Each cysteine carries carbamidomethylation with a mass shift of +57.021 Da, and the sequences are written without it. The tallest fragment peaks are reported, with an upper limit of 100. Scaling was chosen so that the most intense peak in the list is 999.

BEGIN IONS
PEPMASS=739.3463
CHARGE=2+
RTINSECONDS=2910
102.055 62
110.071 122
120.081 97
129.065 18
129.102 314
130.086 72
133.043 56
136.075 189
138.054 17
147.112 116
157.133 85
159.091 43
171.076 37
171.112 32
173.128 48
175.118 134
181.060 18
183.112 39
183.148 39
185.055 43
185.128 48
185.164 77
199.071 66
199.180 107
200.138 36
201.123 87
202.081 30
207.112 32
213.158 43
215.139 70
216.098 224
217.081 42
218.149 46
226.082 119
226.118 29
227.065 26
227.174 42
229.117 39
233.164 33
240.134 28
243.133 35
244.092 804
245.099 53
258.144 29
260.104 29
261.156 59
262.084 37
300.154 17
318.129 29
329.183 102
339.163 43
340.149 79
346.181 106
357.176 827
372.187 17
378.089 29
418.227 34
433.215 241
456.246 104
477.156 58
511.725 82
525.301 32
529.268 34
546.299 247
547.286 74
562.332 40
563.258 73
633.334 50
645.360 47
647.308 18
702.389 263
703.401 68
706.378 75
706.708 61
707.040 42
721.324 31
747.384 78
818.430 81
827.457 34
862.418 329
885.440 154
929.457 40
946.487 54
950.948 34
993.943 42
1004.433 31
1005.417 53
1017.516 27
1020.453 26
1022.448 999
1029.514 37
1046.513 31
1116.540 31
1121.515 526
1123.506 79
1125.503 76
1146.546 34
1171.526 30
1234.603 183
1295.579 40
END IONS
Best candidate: NELVCCGVLSGNR (prob. 99%)
Monoisotopic mass: 1476.6813 Da
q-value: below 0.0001
Taxon: Nasonia vitripennis
Observed mass: 1476.678 Da
Order not shown by the fragments: N1-E2, G11-N12
Interpreted peaks:
mz,ion
102.06,E immonium
133.04,C(cam) immonium
173.13,int. LS-28
175.12,y1
183.11,int. LS-18
185.16,int. LV-28
201.12,int. LS
213.16,int. LV
215.14,int. EL-28
216.10,a2
226.08,b2-18
227.07,b2-17
240.13,int. LSG-18
243.13,int. EL
244.09,b2
258.14,int. LSG
260.10,int. VC
329.18,a3
339.16,b3-18
340.15,b3-17
346.18,y3
357.18,b3
372.19,int. LSGN
378.09,int. CCG
433.22,y4
456.25,b4
477.16,int. VCCG
511.73,y9^2
529.27,y5-17
546.30,y5
645.36,y6
702.39,y7
862.42,y8
1004.43,y9-18
1005.42,y9-17
1022.45,y9
1121.52,y10
1171.53,b11-18
1234.60,y11

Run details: Biological source: Nasonia vitripennis. The digesting enzyme was trypsin. Instrument of acquisition: Q Exactive HF.